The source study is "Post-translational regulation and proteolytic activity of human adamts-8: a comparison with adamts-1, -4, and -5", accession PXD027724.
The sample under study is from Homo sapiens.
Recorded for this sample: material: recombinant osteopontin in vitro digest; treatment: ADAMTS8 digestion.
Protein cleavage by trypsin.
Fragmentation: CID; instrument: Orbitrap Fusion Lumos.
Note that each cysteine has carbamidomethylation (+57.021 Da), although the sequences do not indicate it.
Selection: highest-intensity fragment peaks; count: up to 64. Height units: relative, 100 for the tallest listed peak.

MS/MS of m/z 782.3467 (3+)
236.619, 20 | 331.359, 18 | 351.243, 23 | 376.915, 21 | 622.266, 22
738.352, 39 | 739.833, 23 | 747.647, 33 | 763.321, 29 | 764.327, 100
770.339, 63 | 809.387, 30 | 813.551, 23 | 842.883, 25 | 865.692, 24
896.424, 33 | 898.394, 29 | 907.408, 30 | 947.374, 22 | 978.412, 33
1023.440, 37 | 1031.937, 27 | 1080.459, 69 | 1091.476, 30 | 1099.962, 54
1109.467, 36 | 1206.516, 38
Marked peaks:
mz,ion
738.352,y6
809.387,y7 +A
896.424,y8 +S
1031.937,y18++
1080.459,y19++ +D[Dehydrated]
763.321,b7
978.412,b9 +SQ
1206.516,b11 +LD
1099.962,b20++
739.833,y13-NH3++
898.394,y16-NH3++
1023.440,y18-NH3++
Top candidate: GKD[Dehydrated]SYETSQLDDQSAETHSHK
Assignment confidence: 0.15
Other contenders: GKDSYET[Dehydrated]SQLDDQSAETHSHK (0.10); GKDSYE[Dehydrated]TSQLDDQSAETHSHK (0.05)